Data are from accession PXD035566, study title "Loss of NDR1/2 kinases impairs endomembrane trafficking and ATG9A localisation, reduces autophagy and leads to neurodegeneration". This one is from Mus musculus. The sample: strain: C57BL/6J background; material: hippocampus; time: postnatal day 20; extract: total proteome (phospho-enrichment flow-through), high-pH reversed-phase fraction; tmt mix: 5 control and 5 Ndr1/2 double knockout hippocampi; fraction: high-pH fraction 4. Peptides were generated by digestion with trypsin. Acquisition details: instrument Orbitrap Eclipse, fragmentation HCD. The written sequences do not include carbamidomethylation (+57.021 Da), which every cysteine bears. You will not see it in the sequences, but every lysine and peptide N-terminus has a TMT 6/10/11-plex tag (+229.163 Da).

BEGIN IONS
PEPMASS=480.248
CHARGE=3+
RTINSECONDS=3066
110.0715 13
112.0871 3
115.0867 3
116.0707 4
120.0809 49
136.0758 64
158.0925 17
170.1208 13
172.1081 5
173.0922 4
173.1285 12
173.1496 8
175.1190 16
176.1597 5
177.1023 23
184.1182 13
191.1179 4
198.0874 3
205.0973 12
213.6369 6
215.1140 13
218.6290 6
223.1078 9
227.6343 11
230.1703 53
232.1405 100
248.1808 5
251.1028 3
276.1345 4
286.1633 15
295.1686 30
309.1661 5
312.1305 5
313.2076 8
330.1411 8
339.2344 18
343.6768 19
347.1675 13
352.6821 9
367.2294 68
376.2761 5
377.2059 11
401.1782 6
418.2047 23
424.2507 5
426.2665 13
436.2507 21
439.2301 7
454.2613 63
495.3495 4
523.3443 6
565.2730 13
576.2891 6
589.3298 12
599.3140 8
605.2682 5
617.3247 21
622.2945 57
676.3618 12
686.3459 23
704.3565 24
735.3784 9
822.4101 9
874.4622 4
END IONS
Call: HSYSLGFADGR [almost certain, 99%]
Molecular formula: C61[13C]4H96N17[15N]O19
Explained intensity: 83%
Bond coverage: 10 of 10
From protein: Protein bassoon (Bsn, O88737)
Protein positions: 2026-2036
Precursor neutral mass: 1437.722 Da
Residues the ladder does not order: none
Assignments: [(110.0715, "Imm-H"), (112.0871, "Imm-R-NH3"), (120.0809, "Imm-F"), (136.0758, "Imm-Y"), (158.0925, "y1-NH3"), (175.1190, "y1"), (177.1023, "internal GF-CO"), (184.1182, "b1^2"), (205.0973, "internal GF"), (215.1140, "y2-NH3"), (218.6290, "b2-H2O^2"), (223.1078, "internal SY-CO"), (227.6343, "b2^2"), (230.1703, "intact tag"), (232.1405, "y2"), (251.1028, "internal SY"), (276.1345, "internal GFA"), (309.1661, "b3^2"), (330.1411, "y3-NH3"), (339.2344, "a1"), (343.6768, "b4-H2O^2"), (347.1675, "y3"), (352.6821, "b4^2"), (367.2294, "b1"), (401.1782, "y4-NH3"), (418.2047, "y4"), (426.2665, "a2"), (436.2507, "b2-H2O"), (454.2613, "b2"), (565.2730, "y5"), (589.3298, "a3"), (599.3140, "b3-H2O"), (605.2682, "y6-NH3"), (617.3247, "b3"), (622.2945, "y6"), (676.3618, "a4"), (686.3459, "b4-H2O"), (704.3565, "b4"), (735.3784, "y7"), (822.4101, "y8"), (874.4622, "b6")]